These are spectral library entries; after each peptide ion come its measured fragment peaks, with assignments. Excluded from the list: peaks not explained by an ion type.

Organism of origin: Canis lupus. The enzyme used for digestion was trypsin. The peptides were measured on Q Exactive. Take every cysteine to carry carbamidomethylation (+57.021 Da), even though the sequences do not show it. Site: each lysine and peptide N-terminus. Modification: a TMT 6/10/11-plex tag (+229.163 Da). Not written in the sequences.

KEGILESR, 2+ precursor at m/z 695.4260
112.087	14	Imm-R-NH3
158.092	8	y1-NH3
175.119	44	y1
230.170	45	cleaved tag
244.140	3	y2-H2O
245.124	7	y2-NH3
262.151	100	y2
391.195	3	y3
443.792	8	b4²⁺
500.334	10	b5²⁺
559.435	4	a1
564.855	11	b6²⁺
587.429	11	b1
674.383	19	y6
686.424	18	parent-H2O²⁺
686.916	44	parent-NH3²⁺
688.475	3	a2
716.472	10	b2
773.493	6	b3
803.429	7	y7
858.578	7	a4
886.576	9	b4
999.665	8	b5
1100.701	5	a6
1128.703	29	b6
Confidence in the match: confident, 99%

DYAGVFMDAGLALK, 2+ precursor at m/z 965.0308
104.053	4	Imm-M
120.081	17	Imm-F
136.076	11	Imm-Y
230.170	100	cleaved tag
242.150	5	int(AGL)
345.197	67	b1
376.275	78	y1
394.143	6	int(FMD)
480.266	18	a2
489.360	33	y2
508.260	34	b2
551.301	9	a3
560.396	24	y3
579.297	33	b3
636.318	46	b4
673.485	7	y4
707.393	23	a5
730.503	20	y5
735.386	53	b5
801.539	41	y6
854.465	3	a6
882.453	26	b6
916.571	11	y7
956.028	6	parent-H2O²⁺
1013.496	8	b7
1047.606	14	y8
1128.523	36	b8
1194.673	23	y9
1199.567	9	b9
1256.579	15	b10
1341.676	4	a11
1350.764	11	y11
1369.677	11	b11
1421.794	5	y12
1440.702	10	b12
1553.794	5	b13
1584.871	5	y13
Confidence in the match: confident, 99%

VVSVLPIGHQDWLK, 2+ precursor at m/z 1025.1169
110.071	13	Imm-H
167.092	4	int(GH-CO)
195.087	5	int(GH)
230.170	100	cleaved tag
268.166	5	int(PIG)
301.244	38	a1
329.239	73	b1
376.276	47	y1
400.312	8	a2
405.226	5	int(PIGH)
428.307	46	b2
438.173	7	int(GHQD)
487.345	5	a3
489.360	19	y2
497.328	12	b3-H2O
515.339	78	b3
533.282	6	int(PIGHQ)
586.413	20	a4
596.397	27	b4-H2O
614.407	80	b4
648.308	12	int(PIGHQD)
661.875	11	y9²⁺
675.439	53	y3
687.899	8	b11²⁺
699.497	9	a5
718.415	5	y10²⁺
727.491	100	b5
790.467	20	y4
824.547	5	b6
901.499	5	y5-NH3
918.526	17	y5
937.628	10	b7
994.646	7	b8
1016.111	6	parent-H2O²⁺
1016.608	10	parent-NH3²⁺
1055.583	12	y6
1112.605	25	y7
1131.711	5	b9
1225.688	6	y8
1304.729	5	y9-H2O
1322.741	84	y9
1374.797	12	b11
1435.827	21	y10
1534.898	5	y11
1621.929	11	y12
1673.961	4	b13
1720.992	11	y13
Confidence in the match: confident, 99%